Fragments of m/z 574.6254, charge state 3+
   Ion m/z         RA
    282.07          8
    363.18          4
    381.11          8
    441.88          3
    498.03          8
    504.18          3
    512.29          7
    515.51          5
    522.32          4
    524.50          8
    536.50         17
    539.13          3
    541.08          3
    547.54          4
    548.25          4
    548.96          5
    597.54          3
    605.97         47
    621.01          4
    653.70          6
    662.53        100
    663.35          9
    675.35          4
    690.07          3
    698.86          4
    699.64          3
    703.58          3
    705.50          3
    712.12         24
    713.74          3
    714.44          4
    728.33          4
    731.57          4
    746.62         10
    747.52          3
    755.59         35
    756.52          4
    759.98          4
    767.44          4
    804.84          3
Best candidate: DPSVLYQYQTHSKR
How sure: 90%
Modified residues: none; Formula: C76H116N22O24; Matched intensity: 70%; Taxon: Mus musculus; Observed mass: 1720.854 Da; Residues the ladder does not order: Q7-R14
Fragment ions: 524.50 [y8^2]; 605.97 [y9^2]; 662.53 [y10^2]; 712.12 [y11^2]; 755.59 [y12^2]; 536.50 [y13^3]; 512.29 [b5]; 675.35 [b6]; 746.62 [y12-H2O^2]; 282.07 [b3-H2O]; 381.11 [b4-H2O]

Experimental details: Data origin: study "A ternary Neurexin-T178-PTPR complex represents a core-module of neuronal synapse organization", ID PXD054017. Species listed for the study: Mus musculus and Rattus norvegicus. Recorded for this sample: material: brain membrane fraction; treatment: affinity purification with anti-RTN4R; method: Orbitrap Elite, CID top10. Protease for the digest: trypsin. Low-resolution MS/MS; allow 0.5 m/z on fragment masses.